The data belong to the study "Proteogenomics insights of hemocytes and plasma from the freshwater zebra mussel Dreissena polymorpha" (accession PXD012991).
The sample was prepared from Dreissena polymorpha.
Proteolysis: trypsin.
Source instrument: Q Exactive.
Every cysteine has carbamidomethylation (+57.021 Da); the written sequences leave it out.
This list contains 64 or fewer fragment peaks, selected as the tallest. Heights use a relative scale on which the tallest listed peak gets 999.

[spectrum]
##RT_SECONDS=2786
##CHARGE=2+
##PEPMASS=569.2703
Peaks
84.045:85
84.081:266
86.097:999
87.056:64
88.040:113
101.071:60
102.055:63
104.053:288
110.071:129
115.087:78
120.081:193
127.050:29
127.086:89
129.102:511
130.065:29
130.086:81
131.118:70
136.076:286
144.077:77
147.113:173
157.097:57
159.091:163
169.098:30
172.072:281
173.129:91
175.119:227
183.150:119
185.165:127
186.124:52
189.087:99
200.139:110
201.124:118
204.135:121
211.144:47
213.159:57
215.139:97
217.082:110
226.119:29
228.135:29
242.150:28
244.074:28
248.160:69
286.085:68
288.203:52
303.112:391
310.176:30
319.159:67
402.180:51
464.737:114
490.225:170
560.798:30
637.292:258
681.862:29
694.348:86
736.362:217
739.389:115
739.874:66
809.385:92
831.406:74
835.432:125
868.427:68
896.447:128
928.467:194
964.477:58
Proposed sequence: NGMVVFGNDGK
How sure: 0.99
Molecular formula: C48H76N14O16S
Precursor error: -2.1 ppm
Intensity explained: 43%
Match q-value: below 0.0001
Protein match: formyltetrahydrofolate dehydrogenase (DPMN_000340, A0A9D4RPE9)
Residues: 553-563
Organism: Dreissena polymorpha
Measured neutral mass: 1136.526 Da
Fragment ions:
imm. K-NH3	84.08
a1	87.06
imm. D	88.04
imm. M	104.05
imm. F	120.08
y1-H2O	129.10
y1-NH3	130.09
a2	144.08
y1	147.11
b2	172.07
y2-H2O	186.12
y2	204.14
b3-NH3	286.09
b3	303.11
y3	319.16
b4	402.18
y5	490.23
y6	637.29
y7	736.36
y8	835.43